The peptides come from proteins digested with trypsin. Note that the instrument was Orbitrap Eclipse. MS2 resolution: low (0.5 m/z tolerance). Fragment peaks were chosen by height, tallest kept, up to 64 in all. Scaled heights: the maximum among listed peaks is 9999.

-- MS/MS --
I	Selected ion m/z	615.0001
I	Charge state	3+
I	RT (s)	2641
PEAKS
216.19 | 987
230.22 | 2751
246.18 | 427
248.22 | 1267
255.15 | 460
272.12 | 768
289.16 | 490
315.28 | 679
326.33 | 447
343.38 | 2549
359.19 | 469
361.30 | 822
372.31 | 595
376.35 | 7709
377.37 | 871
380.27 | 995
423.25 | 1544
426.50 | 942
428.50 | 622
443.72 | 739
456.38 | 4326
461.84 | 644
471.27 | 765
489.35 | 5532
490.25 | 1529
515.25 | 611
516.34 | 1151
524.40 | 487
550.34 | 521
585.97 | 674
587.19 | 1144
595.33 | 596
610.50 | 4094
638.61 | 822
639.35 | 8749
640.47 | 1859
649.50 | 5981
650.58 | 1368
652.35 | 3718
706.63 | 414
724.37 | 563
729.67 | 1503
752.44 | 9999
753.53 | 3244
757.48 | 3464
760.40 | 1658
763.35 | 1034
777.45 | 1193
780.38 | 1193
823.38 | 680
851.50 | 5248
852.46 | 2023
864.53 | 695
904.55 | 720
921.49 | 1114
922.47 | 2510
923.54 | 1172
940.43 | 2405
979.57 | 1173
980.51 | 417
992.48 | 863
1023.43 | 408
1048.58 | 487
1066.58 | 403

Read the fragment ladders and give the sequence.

For the precursor at m/z 615.0001 in charge state 3+, the neutral mass is 1841.978 Da.

y series, read from the C-terminus, starting from water plus a proton (19.018):
y1 376.35: +357.33 = K(+229.16)
y2 489.35: +113.00 = L/I
y3 649.50: +160.15 = C(+57.02)
y4 777.45: +127.95 = Q
y5 864.53: +87.08 = S
y6 921.49: +56.96 = G
y7 992.48: +70.99 = A
From: last y ion; to: whole peptide (MH+); difference: 850.51 = a stretch that the mass alone does not identify

b ladder (N-terminus first), start = proton (1.007):
b1 361.30: +360.29 = M with the terminal +229.16
b2 524.40: +163.10 = Y
b3 639.35: +114.95 = D
b4 752.44: +113.09 = L/I
b5 851.50: +99.06 = V
b6 922.47: +70.97 = A
b7 979.57: +57.10 = G
b8 1066.58: +87.01 = S

The peptide comes out as (tmt)-MYDLVAGSQC(cam)LK(tmt), calculated mass 1841.979 Da. Caveat: nothing in these steps tells L from I.

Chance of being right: 0.99
Identified fragments: 376.35 = y1, 489.35 = y2, 649.50 = y3, 777.45 = y4, 864.53 = y5, 921.49 = y6, 992.48 = y7, 361.30 = b1, 524.40 = b2, 639.35 = b3, 752.44 = b4, 851.50 = b5, 426.50 = b5(2+), 922.47 = b6, 979.57 = b7, 1066.58 = b8, 760.40 = y4-NH3, 1048.58 = b8-H2O, 377.37 = y1 M+1, 640.47 = b3 M+1, 650.58 = y3 M+1, 753.53 = b4 M+1, 852.46 = b5 M+1, 923.54 = b6 M+1, 980.51 = b7 M+1